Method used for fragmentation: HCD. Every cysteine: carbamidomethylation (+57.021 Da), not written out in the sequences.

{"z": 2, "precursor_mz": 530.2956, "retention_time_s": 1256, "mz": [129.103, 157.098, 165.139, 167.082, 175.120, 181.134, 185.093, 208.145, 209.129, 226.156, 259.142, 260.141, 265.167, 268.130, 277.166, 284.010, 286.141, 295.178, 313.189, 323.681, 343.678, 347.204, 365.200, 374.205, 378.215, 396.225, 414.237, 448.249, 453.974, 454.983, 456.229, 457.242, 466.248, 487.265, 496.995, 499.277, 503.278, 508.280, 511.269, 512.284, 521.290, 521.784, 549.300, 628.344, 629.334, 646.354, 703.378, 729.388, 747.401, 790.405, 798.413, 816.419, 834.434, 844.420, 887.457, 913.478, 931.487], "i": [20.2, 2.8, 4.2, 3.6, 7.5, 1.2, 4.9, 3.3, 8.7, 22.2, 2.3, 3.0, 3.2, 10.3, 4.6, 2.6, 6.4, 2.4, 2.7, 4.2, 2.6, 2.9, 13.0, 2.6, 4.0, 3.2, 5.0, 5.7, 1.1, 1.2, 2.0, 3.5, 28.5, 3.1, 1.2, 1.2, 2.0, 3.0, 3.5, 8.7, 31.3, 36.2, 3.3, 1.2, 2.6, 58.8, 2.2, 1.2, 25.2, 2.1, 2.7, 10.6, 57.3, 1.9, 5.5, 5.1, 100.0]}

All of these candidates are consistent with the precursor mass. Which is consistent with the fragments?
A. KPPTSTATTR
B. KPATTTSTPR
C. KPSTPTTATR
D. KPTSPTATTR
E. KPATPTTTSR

C, which is KPSTPTTATR. Tally of matched b and y ions: 7 for A, 5 for B, 14 for C, 10 for D and 5 for E.

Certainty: confident
Ion assignments: 175.120 is y1, 347.204 is y3, 448.249 is y4, 549.300 is y5, 646.354 is y6, 323.681 is y6 2+, 747.401 is y7, 374.205 is y7 2+, 834.434 is y8, 931.487 is y9, 466.248 is y9 2+, 226.156 is b2, 313.189 is b3, 414.237 is b4, 259.142 is y2-NH3, 628.344 is y6-H2O, 629.334 is y6-NH3, 729.388 is y7-H2O, 365.200 is y7-H2O 2+, 816.419 is y8-H2O, 913.478 is y9-H2O, 457.242 is y9-H2O 2+, 208.145 is b2-H2O, 209.129 is b2-NH3, 295.178 is b3-H2O, 396.225 is b4-H2O, 521.290 is precursor-H2O 2+, 521.784 is precursor-NH3 2+, 157.098 is internal PS-CO, 167.082 is internal PS-H2O, 185.093 is internal PS, 268.130 is internal PST-H2O, 286.141 is internal PST